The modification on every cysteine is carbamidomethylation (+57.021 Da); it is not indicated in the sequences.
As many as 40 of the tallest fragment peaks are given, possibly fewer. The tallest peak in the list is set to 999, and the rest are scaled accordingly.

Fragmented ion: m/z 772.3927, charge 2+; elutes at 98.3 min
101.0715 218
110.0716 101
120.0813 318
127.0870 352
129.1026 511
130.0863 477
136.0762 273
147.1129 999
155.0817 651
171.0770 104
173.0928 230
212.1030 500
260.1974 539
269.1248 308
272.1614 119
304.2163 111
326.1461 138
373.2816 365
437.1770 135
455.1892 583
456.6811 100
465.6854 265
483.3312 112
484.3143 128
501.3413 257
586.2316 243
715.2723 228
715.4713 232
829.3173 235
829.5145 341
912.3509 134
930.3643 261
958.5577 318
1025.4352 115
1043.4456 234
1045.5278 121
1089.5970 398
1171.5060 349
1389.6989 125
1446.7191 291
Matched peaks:
  101.07 immonium Q
  127.09 a2
  129.10 y1-H2O
  130.09 y1-NH3
  147.11 y1
  155.08 b2
  212.10 b3
  260.20 y2
  269.12 b4
  326.15 b5
  373.28 y3
  437.18 b6-H2O
  455.19 b6
  483.33 y4-H2O
  484.31 y4-NH3
  501.34 y4
  586.23 b7
  715.27 b8
  715.47 y6
  829.32 b9
  829.51 y7
  912.35 b10-H2O
  930.36 b10
  958.56 y8
  1025.44 b11-H2O
  1043.45 b11
  1089.60 y9
  1171.51 b12
  1389.70 y13
  1446.72 y14
Likeliest peptide: PGGGGEMENTLQLIK
Chance of being right: 99%
Molecular formula: C65H110N18O23S | Matched intensity: 85% | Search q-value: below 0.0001 | Measured neutral mass: 1542.771 Da

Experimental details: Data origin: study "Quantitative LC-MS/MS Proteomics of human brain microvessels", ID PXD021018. Biological source: Homo sapiens. The sample: material: brain microvessels; extract: tryptic peptides (FASP). Enzyme used for proteolysis: trypsin. The instrument in this experiment was Q Exactive HF; ions were fragmented by HCD.